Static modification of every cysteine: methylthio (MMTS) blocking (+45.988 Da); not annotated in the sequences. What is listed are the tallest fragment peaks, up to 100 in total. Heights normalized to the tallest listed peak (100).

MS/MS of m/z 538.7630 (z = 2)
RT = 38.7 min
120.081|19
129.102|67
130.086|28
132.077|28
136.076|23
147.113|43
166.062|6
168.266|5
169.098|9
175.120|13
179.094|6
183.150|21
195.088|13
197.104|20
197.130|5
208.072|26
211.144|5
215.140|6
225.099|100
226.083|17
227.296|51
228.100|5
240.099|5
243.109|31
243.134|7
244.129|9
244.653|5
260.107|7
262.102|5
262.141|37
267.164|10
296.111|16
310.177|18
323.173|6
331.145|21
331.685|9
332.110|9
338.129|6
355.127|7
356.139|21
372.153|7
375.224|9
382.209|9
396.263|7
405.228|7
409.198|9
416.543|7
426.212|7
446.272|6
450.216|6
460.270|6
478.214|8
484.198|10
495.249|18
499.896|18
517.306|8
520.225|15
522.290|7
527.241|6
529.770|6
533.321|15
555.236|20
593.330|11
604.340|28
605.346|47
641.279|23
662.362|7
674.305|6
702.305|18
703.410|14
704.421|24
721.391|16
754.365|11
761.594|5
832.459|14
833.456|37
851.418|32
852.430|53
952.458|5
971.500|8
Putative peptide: SHMQAFIDK
How sure: 0.99
Modifications: none | Molecular formula: C47H73N13O14S | Calculated mass: 1075.5121 Da
Ion assignments:
225.10  b2
129.10  y1-H2O
852.43  y7
147.11  y1
262.14  y2
130.09  y1-NH3
356.14  b3
331.15  int MQA
555.24  b5
197.10  a2
120.08  immonium F
495.25  y8++
702.31  b6
721.39  y6
593.33  y5
484.20  b4
375.22  y3
244.13  y2-H2O
478.21  int MQAF
522.29  y4
527.24  a5
674.31  a6
338.13  b3-H2O

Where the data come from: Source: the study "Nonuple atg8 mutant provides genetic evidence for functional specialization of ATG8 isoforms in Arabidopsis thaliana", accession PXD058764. Derived from Arabidopsis thaliana. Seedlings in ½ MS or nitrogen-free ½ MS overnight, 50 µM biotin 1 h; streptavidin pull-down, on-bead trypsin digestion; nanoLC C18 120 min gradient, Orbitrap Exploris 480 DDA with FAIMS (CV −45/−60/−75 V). Sample details: strain: Col-0; material: seedlings, 7-day-old; extract: streptavidin pull-down of biotinylated proteins, on-bead trypsin digest. Protease used: trypsin. Tandem mass spectra were obtained on Orbitrap Exploris 480 by means of HCD fragmentation.